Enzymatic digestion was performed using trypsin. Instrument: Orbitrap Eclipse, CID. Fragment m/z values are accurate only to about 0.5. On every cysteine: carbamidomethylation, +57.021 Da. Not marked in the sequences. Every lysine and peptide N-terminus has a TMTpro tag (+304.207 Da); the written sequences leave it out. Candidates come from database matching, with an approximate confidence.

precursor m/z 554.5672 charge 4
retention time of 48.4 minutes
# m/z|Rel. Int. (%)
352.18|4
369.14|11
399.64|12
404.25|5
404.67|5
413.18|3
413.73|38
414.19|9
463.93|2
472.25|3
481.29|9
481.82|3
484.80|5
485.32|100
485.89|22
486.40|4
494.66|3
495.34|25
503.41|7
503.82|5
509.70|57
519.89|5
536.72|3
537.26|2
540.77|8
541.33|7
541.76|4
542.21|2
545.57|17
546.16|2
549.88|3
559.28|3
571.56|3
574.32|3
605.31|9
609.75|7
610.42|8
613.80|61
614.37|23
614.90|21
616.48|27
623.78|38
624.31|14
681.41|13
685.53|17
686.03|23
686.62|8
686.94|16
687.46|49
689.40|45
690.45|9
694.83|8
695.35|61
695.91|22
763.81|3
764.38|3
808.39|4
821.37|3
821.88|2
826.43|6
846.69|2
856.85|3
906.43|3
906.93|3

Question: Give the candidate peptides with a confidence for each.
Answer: VVADHYQEPAKPPR (firm, 99%)

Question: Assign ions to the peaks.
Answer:
369.14,y3
404.25,b1
413.73,b5^2
485.32,y6^2 or b2-H2O
495.34,b6^2
503.41,b2
509.70,y10^3
574.32,b3
613.80,y8^2
616.48,b11^3
623.78,b8^2
681.41,b13^3
689.40,b4
690.45,b4+i
695.35,y9^2
826.43,b5

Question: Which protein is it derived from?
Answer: Glycoside hydrolase (KY5_1385c, A0A291Q4G2), residues 398 to 411.

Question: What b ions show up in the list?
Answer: b1, b2, b3, b4, b5, b6, b8, b11 and b13.